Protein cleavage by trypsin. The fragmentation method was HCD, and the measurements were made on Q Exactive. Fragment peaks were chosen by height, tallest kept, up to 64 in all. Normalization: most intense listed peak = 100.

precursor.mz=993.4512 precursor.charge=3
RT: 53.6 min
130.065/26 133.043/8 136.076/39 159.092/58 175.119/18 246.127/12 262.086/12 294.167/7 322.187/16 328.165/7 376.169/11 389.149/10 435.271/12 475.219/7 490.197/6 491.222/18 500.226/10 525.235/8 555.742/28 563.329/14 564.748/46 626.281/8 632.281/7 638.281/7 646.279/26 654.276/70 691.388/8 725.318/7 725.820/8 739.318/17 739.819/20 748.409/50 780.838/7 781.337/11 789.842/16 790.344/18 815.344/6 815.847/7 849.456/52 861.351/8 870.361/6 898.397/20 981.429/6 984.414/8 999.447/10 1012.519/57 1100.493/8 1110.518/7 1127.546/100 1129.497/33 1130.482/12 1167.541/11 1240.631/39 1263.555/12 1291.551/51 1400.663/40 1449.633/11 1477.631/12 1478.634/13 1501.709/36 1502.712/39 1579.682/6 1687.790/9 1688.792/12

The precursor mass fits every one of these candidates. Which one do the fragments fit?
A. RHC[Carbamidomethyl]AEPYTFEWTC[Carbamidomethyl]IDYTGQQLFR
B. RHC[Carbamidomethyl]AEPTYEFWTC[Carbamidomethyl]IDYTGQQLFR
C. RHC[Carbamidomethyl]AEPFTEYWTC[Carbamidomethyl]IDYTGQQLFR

C - RHC[Carbamidomethyl]AEPFTEYWTC[Carbamidomethyl]IDYTGQQLFR. Matched b and y ion counts: 22 for A, 22 for B and 26 for C.

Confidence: 0.99
Annotated peaks: y1 at 175.12; y2 at 322.19; y3 at 435.27; y4 at 563.33; y5 at 691.39; y6 at 748.41; y7 at 849.46; y8 at 1012.52; y9 at 1127.55; y10 at 1240.63; y11 at 1400.66; y12 at 1501.71; y13 at 1687.79; b2 at 294.17; b4 at 525.24; b5 at 654.28; b6++ at 376.17; b7 at 898.40; b8 at 999.45; b8++ at 500.23; b9++ at 564.75; b10 at 1291.55; b10++ at 646.28; b11 at 1477.63; b11++ at 739.32; b12++ at 789.84; y9-NH3 at 1110.52; b8-H2O at 981.43; b8-H2O++ at 491.22; b9-H2O++ at 555.74; b12-H2O++ at 780.84; b13-NH3++ at 861.35; a5 at 626.28; a10 at 1263.56; a11 at 1449.63; int TC[Carbamidomethyl] at 262.09; int C[Carbamidomethyl]ID at 389.15; int EPFT at 475.22; int TC[Carbamidomethyl]ID at 490.20; int PFTEY at 638.28; imm. C(cam) at 133.04; imm. Y at 136.08; imm. W at 159.09; b11++ isotope at 739.82; b12-H2O++ isotope at 781.34; b12++ isotope at 790.34; b11 isotope at 1478.63; y12 isotope at 1502.71; y13 isotope at 1688.79